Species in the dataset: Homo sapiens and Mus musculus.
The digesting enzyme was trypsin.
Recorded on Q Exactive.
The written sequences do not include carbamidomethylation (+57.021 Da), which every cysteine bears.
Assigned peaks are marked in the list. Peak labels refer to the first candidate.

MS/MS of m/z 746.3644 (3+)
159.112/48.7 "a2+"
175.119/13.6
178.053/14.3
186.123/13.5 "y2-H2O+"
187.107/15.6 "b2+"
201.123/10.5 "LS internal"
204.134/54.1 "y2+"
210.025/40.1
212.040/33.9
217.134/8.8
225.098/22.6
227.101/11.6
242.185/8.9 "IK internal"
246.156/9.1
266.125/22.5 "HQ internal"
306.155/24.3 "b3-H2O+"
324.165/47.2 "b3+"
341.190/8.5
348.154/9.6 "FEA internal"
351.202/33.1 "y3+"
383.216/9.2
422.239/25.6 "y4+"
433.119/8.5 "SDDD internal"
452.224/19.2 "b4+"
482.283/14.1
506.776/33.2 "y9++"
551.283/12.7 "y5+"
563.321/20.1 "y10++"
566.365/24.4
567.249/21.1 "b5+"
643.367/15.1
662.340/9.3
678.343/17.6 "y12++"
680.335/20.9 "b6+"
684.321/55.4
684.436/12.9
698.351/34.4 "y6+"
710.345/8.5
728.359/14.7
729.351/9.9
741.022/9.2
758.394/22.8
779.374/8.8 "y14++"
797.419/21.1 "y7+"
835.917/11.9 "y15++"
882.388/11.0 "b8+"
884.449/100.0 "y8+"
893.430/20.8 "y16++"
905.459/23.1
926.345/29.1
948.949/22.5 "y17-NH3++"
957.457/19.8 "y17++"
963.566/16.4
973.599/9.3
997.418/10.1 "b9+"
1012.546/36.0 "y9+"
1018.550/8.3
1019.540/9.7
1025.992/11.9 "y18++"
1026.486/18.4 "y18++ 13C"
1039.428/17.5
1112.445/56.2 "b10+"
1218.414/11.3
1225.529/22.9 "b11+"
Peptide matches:
- SVHQDLSDDDIKSVFEAFGK: high
PTMs: none
Elemental formula: C98H149N25O35
Calculated mass: 2236.0648 Da
Error: +2.9 ppm
Share of listed intensity explained: 64%
Peptide ends: one end was not made by the enzyme
Order taken from the database: S1-V2, S7-D8, G19-K20